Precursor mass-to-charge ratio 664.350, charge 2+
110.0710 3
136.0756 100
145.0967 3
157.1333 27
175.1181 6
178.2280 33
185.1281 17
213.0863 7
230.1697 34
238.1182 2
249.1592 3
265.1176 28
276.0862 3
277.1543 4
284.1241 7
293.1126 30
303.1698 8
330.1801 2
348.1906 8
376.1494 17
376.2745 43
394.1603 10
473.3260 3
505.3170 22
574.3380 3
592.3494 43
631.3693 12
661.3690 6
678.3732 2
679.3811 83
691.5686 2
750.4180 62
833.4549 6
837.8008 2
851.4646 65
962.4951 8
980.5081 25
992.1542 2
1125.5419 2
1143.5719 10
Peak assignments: {"Y immonium": 136.0756, "a2": 157.1333, "b2": 185.1281, "tag ion": 230.1697, "LY-CO internal": 249.1592, "YE-CO internal": 265.1176, "LY internal": 277.1543, "YE internal": 293.1126, "b3-H2O": 330.1801, "b3": 348.1906, "YET-H2O internal": 376.1494, "y1": 376.2745, "YET internal": 394.1603, "y2": 505.3170, "y3-H2O": 574.3380, "y3": 592.3494, "y4-H2O": 661.3690, "y4": 679.3811, "y5": 750.4180, "y6-H2O": 833.4549, "y6": 851.4646, "y7-H2O": 962.4951, "y7": 980.5081, "y8": 1143.5719}
Likeliest peptide: ALYETASSEK(tmt) - very strong, 99%
Formula: C55[13C]4H95N12[15N]O21
Share of listed intensity explained: 87%
Bonds covered: 8 of 9
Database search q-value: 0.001
Protein match: Acrosomal vesicle protein 1 (Acrv1, A0A8I6A9C9)
Order taken from the database: A1-L2

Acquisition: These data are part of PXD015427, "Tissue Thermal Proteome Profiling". The sample under study is from Rattus norvegicus. The peptides come from proteins digested with trypsin. Instrument: Q Exactive, HCD.